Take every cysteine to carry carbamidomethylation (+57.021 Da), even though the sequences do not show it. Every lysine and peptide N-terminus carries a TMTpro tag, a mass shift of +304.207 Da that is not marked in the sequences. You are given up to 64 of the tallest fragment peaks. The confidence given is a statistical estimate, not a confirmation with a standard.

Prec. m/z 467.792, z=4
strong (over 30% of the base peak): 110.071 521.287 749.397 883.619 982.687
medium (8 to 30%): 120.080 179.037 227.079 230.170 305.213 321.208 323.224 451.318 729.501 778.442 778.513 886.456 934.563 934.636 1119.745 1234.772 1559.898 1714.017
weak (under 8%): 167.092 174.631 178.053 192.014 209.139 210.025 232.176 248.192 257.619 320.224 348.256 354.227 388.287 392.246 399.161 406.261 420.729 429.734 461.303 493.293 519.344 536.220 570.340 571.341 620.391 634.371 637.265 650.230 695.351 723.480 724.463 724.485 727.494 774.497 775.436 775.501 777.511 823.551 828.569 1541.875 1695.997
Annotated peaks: Imm-H at 110.071 | tag ion at 305.213 | b(1) at 392.246 | y(1) at 451.318 | a(2) at 493.293 | b(2) at 521.287 | b(3) at 634.371 | b(4) at 749.397 | y(2) at 883.619 | b(5) at 886.456 | y(3) at 982.687 | y(4) at 1119.745 | y(5) at 1234.772
Likeliest peptide: SEIDHVKK (99%)
PTMs: only the fixed ones
Theoretical neutral mass: 1867.1349 Da
Intensity explained: 52%
Bonds covered: 7 of 7
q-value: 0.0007
Measured neutral mass: 1867.139 Da
Residues whose order the peaks leave open: none

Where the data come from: Origin (species): Rattus norvegicus. Conditions of this sample: material: primary neurons. The peptides come from proteins digested with trypsin. The mass spectrometer was Orbitrap Exploris 480. Multiply charged fragments may be listed at their singly charged m/z, since the data were charge-deconvoluted.